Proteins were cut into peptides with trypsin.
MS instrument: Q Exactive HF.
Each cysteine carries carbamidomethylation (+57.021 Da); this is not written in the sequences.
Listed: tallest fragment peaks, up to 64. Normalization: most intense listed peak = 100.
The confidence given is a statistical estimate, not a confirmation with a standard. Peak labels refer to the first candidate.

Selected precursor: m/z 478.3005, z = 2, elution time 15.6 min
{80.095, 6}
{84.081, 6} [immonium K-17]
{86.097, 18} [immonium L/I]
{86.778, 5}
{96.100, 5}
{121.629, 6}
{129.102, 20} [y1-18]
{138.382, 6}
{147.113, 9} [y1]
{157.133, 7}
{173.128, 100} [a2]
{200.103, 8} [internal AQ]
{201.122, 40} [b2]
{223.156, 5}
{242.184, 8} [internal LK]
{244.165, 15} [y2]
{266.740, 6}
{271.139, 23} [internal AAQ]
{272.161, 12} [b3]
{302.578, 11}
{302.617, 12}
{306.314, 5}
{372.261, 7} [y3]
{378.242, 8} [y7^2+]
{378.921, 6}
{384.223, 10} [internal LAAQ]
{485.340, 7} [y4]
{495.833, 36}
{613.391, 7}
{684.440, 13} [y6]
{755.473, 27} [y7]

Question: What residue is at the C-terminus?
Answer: K, lysine.

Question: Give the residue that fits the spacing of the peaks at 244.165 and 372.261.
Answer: The difference is 128.096, which corresponds to lysine (K), residue mass 128.095.

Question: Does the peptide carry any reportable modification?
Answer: No, none to report.

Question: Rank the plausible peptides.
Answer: SLAAQLKPK
P(correct): 99%
Other candidates: -

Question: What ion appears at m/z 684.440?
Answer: The peak at m/z 684.440 belongs to y6, i.e. the last 6 residues (AQLKPK), charge 1+.

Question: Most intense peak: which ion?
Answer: m/z 173.128, ion a2, the first 2 residues (SL), charge 1+, minus CO.